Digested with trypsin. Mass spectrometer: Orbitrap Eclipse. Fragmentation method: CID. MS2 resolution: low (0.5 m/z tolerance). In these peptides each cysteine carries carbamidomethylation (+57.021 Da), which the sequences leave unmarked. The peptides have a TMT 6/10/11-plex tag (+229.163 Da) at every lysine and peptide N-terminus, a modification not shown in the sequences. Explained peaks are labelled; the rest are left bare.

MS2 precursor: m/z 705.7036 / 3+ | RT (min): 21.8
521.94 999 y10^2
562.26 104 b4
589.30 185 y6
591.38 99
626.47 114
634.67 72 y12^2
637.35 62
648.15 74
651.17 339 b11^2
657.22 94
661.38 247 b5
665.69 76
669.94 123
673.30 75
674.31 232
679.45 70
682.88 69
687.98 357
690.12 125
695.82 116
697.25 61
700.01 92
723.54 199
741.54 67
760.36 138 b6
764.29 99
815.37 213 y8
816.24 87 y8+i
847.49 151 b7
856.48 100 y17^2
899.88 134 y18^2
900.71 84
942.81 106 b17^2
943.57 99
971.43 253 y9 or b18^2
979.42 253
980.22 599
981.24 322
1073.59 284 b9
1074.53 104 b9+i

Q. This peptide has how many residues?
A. Its length is 19 residues.

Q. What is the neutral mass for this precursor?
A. 2114.089 Da, calculated as (m/z − 1.00728) × 3.

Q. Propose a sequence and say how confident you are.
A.
- SSASVVSPEARPEAQSAGR - 99%